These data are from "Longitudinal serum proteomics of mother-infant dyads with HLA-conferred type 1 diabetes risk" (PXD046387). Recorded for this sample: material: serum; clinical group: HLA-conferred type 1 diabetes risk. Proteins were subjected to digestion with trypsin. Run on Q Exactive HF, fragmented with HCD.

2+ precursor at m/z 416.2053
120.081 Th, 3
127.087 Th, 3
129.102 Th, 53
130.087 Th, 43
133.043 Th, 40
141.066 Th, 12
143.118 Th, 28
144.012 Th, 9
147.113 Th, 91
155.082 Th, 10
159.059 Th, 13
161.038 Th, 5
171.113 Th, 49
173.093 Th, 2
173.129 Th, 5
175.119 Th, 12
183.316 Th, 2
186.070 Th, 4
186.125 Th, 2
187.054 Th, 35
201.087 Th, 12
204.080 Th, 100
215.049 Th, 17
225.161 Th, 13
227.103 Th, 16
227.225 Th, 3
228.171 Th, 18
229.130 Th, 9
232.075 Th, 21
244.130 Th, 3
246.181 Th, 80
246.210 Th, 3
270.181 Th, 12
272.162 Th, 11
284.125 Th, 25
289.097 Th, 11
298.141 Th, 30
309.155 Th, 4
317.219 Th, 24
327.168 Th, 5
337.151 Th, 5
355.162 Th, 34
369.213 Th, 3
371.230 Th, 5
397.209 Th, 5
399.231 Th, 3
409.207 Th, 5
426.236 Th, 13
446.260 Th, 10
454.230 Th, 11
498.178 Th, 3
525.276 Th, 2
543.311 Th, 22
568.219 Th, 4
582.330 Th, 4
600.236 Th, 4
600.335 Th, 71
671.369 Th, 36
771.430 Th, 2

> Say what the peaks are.
147.113 [y1+] | 246.181 [y2+] | 317.219 [y3+] | 446.260 [y4+] | 543.311 [y5+] | 272.162 [y5++] | 600.335 [y6+] | 671.369 [y7+] | 232.075 [b2+] | 289.097 [b3+] | 129.102 [y1-H2O+] | 130.087 [y1-NH3+] | 228.171 [y2-H2O+] | 582.330 [y6-H2O+] | 568.219 [b6-H2O+] | 133.043 [a1+] | 204.080 [a2+] | 127.087 [int(GP-CO)] | 143.118 [int(AV-CO)] | 155.082 [int(GP)] | 171.113 [int(AV)] | 173.093 [int(EA-CO)] | 201.087 [int(EA)] | 227.103 [int(PE)] | 284.125 [int(GPE)] | 298.141 [int(PEA)] | 355.162 [int(AGPE)] | 397.209 [int(PEAV)]

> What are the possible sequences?
C(+57.02)AGPEAVK [confident]